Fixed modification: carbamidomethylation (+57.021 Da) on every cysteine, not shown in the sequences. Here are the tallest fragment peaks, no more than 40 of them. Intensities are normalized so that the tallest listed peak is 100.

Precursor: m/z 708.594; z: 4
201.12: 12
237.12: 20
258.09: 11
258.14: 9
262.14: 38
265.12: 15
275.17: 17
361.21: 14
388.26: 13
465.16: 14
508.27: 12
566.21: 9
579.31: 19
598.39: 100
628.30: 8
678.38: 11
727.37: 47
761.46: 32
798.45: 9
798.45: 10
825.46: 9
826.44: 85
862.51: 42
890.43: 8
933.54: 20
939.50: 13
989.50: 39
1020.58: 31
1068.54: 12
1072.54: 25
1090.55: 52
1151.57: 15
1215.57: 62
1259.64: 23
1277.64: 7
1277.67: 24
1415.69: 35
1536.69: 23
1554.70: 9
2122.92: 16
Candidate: VVDREQVYTYADDPCSATYPLIQK
Est. probability: 99%
Elemental formula: C125H191N31O42S
Calculated monoisotopic mass: 2830.3484 Da
Measured neutral mass: 2830.347 Da
Labelled peaks:
201.12: 12 "unassigned"
237.12: 20 "internal-YT-CO"
258.09: 11 "internal-PC"
258.14: 9 "y2-NH3"
262.14: 38 "unassigned"
265.12: 15 "internal-YT"
275.17: 17 "y2"
361.21: 14 "unassigned"
388.26: 13 "y3"
465.16: 14 "internal-YADD"
508.27: 12 "unassigned"
566.21: 9 "unassigned"
579.31: 19 "unassigned"
598.39: 100 "y5"
628.30: 8 "unassigned"
678.38: 11 "unassigned"
727.37: 47 "b6"
761.46: 32 "y6"
798.45: 9 "a7"
798.45: 10 "unassigned"
825.46: 9 "unassigned"
826.44: 85 "b7"
862.51: 42 "y7"
890.43: 8 "unassigned"
933.54: 20 "y8"
939.50: 13 "unassigned"
989.50: 39 "b8"
1020.58: 31 "y9"
1068.54: 12 "unassigned"
1072.54: 25 "b9-H2O"
1090.55: 52 "b9"
1151.57: 15 "unassigned"
1215.57: 62 "unassigned"
1259.64: 23 "y11-H2O"
1277.64: 7 "unassigned"
1277.67: 24 "y11"
1415.69: 35 "unassigned"
1536.69: 23 "b13-H2O"
1554.70: 9 "b13"
2122.92: 16 "unassigned"

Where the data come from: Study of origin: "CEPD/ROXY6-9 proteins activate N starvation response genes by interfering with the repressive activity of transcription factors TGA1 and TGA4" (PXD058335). Organism(s): Arabidopsis thaliana. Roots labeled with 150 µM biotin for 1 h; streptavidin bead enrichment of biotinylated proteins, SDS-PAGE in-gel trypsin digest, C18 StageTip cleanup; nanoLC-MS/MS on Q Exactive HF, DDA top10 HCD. Sample conditions: strain: Col-0; material: root; treatment: biotin 150 µM, 1 h; extract: streptavidin pull-down of biotinylated proteins. Peptides were generated by digestion with trypsin. Measurements were performed with Q Exactive HF as the instrument. Fragment m/z values are singly charged equivalents where a charge could be assigned, and as recorded otherwise.